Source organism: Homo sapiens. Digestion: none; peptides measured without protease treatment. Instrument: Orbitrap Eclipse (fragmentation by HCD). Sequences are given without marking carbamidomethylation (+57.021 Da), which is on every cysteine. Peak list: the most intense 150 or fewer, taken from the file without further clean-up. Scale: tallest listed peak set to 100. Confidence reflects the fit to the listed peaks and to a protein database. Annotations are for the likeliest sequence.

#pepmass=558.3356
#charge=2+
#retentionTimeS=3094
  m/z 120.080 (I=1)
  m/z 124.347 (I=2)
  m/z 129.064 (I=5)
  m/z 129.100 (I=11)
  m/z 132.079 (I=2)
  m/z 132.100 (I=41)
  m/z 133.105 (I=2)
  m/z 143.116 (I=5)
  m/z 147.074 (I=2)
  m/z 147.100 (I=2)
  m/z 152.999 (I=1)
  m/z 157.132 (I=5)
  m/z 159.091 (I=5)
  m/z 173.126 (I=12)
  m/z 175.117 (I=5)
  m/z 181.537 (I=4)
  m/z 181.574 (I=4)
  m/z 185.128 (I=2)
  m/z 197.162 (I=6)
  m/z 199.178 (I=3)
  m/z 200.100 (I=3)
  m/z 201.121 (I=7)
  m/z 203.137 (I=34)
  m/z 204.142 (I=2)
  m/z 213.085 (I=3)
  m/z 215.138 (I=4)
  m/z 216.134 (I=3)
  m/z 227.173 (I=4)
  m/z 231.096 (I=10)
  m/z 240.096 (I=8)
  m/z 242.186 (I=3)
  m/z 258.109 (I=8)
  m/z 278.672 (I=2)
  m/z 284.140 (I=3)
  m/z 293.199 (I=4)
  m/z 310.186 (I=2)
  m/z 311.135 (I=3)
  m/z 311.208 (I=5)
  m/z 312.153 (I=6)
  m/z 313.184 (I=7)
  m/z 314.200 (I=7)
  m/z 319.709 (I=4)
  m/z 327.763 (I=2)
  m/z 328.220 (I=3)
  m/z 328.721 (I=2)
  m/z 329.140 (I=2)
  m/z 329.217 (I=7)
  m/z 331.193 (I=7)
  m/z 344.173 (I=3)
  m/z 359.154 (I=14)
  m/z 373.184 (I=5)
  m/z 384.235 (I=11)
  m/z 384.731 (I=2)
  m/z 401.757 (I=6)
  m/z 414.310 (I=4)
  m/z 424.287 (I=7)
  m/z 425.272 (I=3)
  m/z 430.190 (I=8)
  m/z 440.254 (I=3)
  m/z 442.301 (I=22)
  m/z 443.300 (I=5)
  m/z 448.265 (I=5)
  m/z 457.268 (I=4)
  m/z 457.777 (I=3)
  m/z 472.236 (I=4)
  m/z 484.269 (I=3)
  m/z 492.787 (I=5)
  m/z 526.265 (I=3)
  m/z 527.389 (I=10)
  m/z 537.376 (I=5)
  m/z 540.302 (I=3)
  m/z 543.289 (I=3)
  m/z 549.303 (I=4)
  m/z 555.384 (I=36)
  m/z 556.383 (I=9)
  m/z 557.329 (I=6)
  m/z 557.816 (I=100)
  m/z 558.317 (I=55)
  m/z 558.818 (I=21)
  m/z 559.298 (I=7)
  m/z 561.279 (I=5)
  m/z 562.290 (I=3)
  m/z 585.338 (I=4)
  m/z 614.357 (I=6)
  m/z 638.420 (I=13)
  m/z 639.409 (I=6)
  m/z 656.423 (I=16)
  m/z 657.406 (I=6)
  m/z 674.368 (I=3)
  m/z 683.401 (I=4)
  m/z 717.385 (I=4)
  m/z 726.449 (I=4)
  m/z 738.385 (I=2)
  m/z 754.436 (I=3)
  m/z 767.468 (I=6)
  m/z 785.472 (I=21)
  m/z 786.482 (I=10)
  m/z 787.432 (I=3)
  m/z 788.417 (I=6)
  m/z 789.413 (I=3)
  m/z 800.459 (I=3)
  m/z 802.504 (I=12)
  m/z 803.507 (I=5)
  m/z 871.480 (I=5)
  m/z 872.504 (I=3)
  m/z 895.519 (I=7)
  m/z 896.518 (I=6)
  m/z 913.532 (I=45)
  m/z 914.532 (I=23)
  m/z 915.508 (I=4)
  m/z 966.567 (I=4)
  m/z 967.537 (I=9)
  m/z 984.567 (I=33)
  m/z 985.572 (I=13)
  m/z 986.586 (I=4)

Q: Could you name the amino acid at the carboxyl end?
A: L/I = leucine or isoleucine.

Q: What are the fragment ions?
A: 132.100 y1 +L; 203.137 y2 +A; 331.193 y3 +Q; 561.279 y5 +TE; 674.368 y6 +L; 216.134 b2 +KS; 329.217 b3 +I; 442.301 b4 +L; 555.384 b5 +L; 656.423 b6 +T; 785.472 b7 +E; 913.532 b8 +Q; 457.268 b8^2; 984.567 b9 +A; 492.787 b9^2; 185.128 y2-H2O; 313.184 y3-H2O; 311.208 b3-H2O; 424.287 b4-H2O; 425.272 b4-NH3; 537.376 b5-H2O; 638.420 b6-H2O; 639.409 b6-NH3; 319.709 b6-H2O^2; 767.468 b7-H2O; 384.235 b7-H2O^2; 384.731 b7-NH3^2; 895.519 b8-H2O; 448.265 b8-H2O^2; 966.567 b9-H2O; 967.537 b9-NH3; 484.269 b9-NH3^2; 527.389 a5; 173.126 SI-CO internal; 199.178 IL-CO internal; 200.100 QA internal; 201.121 SI internal; 213.085 TE-H2O internal; 215.138 LT internal; 227.173 IL internal; 231.096 TE internal; 240.096 EQ-H2O internal; 258.109 EQ internal; 328.220 LLT internal; 359.154 TEQ internal; 430.190 TEQA internal; 472.236 LTEQ internal; 133.105 y1 isotope; 204.142 y2 isotope; 443.300 b4 isotope; 556.383 b5 isotope; 786.482 b7 isotope; 896.518 b8-H2O isotope; 914.532 b8 isotope; 985.572 b9 isotope

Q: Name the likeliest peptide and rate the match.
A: {"KSILLTEQAL": "very high"}

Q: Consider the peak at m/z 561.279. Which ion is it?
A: At m/z 561.279 the ion is y5, which denotes the last 5 residues (TEQAL), charge 1+.

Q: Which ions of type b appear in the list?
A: b2, b3, b4, b5, b6, b7, b8 and b9.

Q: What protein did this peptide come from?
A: Extracellular glycoprotein lacritin (LACRT, Q9GZZ8), residues 90 to 99.